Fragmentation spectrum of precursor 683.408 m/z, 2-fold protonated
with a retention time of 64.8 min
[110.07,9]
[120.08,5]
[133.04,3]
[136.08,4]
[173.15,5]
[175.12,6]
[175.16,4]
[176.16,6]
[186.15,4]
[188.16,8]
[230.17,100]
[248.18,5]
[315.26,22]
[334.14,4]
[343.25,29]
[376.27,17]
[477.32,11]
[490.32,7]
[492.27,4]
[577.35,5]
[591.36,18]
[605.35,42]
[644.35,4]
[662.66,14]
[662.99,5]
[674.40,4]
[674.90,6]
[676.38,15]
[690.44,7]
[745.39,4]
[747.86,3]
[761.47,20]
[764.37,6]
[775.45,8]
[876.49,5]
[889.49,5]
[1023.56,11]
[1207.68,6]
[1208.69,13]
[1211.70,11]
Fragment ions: {"120.08": "imm. F", "230.17": "tag ion", "315.26": "a1", "334.14": "internal FDA", "343.25": "b1", "376.27": "y1", "477.32": "y2", "490.32": "b2", "577.35": "a3", "591.36": "y3", "605.35": "b3", "674.40": "p-H2O^2", "674.90": "p-NH3^2", "676.38": "b4", "690.44": "y4", "761.47": "y5", "775.45": "b5", "876.49": "y6", "889.49": "b6", "1023.56": "y7"}
Suggested sequence: [TMT6plex]-LFDAVNTK[TMT6plex]
Posterior probability: 99%
PTMs: a TMT 6/10/11-plex tag on the N-terminus and a TMT 6/10/11-plex tag on K8 | Monoisotopic mass: 1364.8069 Da | Explained intensity: 74% | Backbone bonds with an ion: 7 of 7 | From protein: RNA-binding protein 26 (Rbm26, Q6NZN0) | Species: Mus musculus | Measured neutral mass: 1364.801 Da | Residues whose order the peaks leave open: none

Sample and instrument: The sample analysed here came from Mus musculus. Recorded for this sample: material: CD4+ T cell blasts; extract: streptavidin affinity purification; mixed: p110δ-AviTag vs control pull-down, unstimulated vs TCR-stimulated. Digestion of the proteins employed trypsin. The measurements used Q Exactive Plus as the mass spectrometer and HCD for fragmentation.